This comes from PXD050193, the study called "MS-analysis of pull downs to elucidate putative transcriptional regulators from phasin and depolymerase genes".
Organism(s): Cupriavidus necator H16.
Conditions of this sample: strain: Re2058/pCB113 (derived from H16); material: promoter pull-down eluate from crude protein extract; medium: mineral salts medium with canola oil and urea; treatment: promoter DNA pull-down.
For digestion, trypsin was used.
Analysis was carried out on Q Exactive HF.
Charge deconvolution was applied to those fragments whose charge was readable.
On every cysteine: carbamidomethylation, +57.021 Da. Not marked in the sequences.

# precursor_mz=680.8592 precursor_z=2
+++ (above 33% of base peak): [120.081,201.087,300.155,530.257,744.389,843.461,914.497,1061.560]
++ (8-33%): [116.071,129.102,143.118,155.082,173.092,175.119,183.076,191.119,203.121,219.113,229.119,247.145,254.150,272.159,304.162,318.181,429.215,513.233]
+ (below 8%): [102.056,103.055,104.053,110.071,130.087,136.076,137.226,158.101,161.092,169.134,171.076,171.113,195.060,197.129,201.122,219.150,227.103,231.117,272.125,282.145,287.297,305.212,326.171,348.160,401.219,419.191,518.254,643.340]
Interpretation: EAVFAVTIPEER
Reliability: 0.99
Modifications: none
Formula: C61H97N15O20
Intensity explained: 79%
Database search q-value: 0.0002
Measured neutral mass: 1359.704 Da
Peaks accounted for:
102.06	a1
120.08	imm. F
143.12	internal AV-28
171.11	internal AV
173.09	a2
175.12	y1
183.08	b2-18
191.12	internal FA-28
201.09	b2
201.12	internal VT
219.11	internal FA
219.15	internal VF-28
227.10	internal PE
247.15	internal VF
272.16	a3
282.15	b3-18
300.16	b3
304.16	y2
318.18	internal AVF
429.22	b4-18
513.23	y4-17
518.25	b5
530.26	y4
643.34	y5
744.39	y6
843.46	y7
914.50	y8
1061.56	y9